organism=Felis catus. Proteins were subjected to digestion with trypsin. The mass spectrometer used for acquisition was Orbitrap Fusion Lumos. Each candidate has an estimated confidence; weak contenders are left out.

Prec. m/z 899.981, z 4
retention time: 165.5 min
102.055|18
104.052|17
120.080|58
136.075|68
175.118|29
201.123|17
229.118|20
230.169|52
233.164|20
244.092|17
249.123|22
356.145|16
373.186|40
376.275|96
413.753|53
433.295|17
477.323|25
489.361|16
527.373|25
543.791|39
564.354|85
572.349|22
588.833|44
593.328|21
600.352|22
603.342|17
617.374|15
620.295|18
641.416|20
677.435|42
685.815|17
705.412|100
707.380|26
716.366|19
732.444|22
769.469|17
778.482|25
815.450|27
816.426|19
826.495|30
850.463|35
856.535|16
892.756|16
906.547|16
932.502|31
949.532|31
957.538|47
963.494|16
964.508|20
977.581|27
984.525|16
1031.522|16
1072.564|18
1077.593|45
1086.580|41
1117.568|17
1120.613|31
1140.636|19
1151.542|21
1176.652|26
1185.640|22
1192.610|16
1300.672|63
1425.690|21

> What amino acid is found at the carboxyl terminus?
K (lysine).

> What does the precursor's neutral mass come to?
3595.895 Da [(m/z − 1.00728) × 4].

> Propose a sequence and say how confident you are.
(tmt)-LAINQGMEVDLVTGLAIEEAC(cam)YAQTISTK(tmt) 99%

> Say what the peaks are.
376.275 [y1], 477.323 [y2], 564.354 [y3], 677.435 [y4], 778.482 [y5], 906.547 [y6], 977.581 [y7], 1140.636 [y8], 527.373 [b3], 641.416 [b4], 769.469 [b5], 826.495 [b6], 957.538 [b7], 1086.580 [b8], 1185.640 [b9], 1300.672 [b10], 102.055 [immonium E], 104.052 [immonium M], 136.075 [immonium Y], 230.169 [cleaved tag]

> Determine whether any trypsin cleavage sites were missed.
There are none.

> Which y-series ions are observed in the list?
y1, y2, y3, y4, y5, y6, y7 and y8.

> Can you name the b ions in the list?
b3, b4, b5, b6, b7, b8, b9 and b10.